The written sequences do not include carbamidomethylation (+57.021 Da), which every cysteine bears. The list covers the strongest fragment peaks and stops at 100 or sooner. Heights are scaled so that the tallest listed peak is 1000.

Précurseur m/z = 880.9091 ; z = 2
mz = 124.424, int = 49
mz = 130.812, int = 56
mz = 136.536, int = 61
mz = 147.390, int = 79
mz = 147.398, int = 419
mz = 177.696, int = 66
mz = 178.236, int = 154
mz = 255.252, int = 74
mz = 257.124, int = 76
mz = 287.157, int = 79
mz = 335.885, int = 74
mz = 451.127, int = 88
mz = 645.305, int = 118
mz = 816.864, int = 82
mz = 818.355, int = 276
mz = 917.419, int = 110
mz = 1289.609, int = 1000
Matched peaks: {"internal QQ": 257.12, "y10(2+)": 645.31, "y6": 818.36, "y7": 917.42, "y10": 1289.61}
Candidate peptides:
- TNQQPFQVHYNNDR [uncertain]

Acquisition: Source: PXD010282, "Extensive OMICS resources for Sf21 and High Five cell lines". Species listed for the study: Spodoptera frugiperda and Trichoplusia ni. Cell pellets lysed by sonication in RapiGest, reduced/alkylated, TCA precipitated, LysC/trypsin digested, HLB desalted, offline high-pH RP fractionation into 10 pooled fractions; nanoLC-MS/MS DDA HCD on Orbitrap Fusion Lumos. Experimental condition: strain: High Five; material: cells; extract: tryptic peptides, high pH reversed-phase prefractionated; method: MaxQuant Andromeda peak list, HCD FTMS. Digestion protease: trypsin. These are deconvoluted peaks, so an ion of higher charge, the precursor included, can appear at its 1+ m/z.